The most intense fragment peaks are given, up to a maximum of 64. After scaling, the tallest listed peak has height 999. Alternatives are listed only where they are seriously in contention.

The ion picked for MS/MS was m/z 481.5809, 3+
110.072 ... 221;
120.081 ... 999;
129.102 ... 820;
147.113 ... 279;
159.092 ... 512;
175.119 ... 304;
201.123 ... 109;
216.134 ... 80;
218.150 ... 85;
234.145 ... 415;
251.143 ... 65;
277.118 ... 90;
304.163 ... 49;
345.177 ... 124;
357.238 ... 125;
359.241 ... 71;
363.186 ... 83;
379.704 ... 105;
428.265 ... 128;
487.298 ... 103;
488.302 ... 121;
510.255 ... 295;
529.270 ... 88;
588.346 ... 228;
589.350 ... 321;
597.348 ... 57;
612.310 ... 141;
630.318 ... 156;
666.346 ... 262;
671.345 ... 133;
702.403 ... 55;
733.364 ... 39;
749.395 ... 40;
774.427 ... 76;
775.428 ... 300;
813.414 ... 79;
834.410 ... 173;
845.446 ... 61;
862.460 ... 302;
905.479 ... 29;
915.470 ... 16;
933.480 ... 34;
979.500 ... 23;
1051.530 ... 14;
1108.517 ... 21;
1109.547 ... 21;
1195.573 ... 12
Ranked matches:
1) TGDRVTFGVFESK [0.99]
Chemical formula: C64H99N17O21
Calculated monoisotopic mass: 1441.7201 Da
Precursor error: +0.5 ppm
Intensity explained: 57%
Bonds covered: 9 of 12
Identified fragments:
m/z 120.081: imm. F
m/z 129.102: y1-H2O
m/z 147.113: y1
m/z 201.123: internal-VT
m/z 216.134: y2-H2O
m/z 234.145: y2
m/z 277.118: internal-FE
m/z 304.163: internal-FGV
m/z 345.177: y3-H2O
m/z 363.186: y3
m/z 510.255: y4
m/z 529.270: b5
m/z 612.310: b6-H2O
m/z 630.318: b6
m/z 666.346: y6
m/z 671.345: y12²⁺
m/z 813.414: y7
m/z 834.410: b8
m/z 905.479: a9
m/z 915.470: b9-H2O
m/z 933.480: b9

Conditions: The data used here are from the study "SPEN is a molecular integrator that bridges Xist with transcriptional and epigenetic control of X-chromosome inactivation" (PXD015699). The sample under study is from Mus musculus. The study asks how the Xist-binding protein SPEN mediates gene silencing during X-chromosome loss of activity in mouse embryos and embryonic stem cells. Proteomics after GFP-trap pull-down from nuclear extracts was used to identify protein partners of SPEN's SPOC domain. Recorded for this sample: material: nuclear extract; extract: GFP-trap immunoprecipitate. Protease used: trypsin. Instrument = Q Exactive HF-X; fragmentation = HCD.